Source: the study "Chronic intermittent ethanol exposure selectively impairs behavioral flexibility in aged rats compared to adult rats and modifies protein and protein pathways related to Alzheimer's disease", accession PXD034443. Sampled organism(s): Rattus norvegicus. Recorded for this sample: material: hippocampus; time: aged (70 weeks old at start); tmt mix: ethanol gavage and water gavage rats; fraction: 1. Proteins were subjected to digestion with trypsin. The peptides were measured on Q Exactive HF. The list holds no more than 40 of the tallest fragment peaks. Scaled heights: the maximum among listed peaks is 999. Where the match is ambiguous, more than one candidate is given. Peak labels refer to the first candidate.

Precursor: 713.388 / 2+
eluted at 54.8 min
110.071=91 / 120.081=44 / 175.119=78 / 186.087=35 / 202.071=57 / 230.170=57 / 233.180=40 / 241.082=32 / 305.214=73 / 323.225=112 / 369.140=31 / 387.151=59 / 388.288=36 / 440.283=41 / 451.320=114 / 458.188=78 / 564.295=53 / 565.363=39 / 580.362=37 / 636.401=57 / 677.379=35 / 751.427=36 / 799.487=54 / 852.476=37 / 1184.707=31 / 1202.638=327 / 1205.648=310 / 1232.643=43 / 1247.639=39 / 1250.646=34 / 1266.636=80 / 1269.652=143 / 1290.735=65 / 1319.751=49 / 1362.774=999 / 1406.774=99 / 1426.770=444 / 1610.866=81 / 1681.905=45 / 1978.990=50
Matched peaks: 175.119 (y1 +R); 564.295 (b3 +(+304.21)-SGD); 677.379 (b4 +L); 305.214 (cleaved tag)
Interpretation: (+304.21)-SGDLSM(+15.99)NLLR 90%
Mods: a TMTpro tag on the N-terminus and oxidation on M6
Formula: C53[13C]7H105N15[15N]2O20S
Matched intensity: 6%
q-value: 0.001
Protein match: SLIT-ROBO Rho GTPase activating protein 3 (Srgap3, A0A8I6GHT9)
Protein positions: 195-204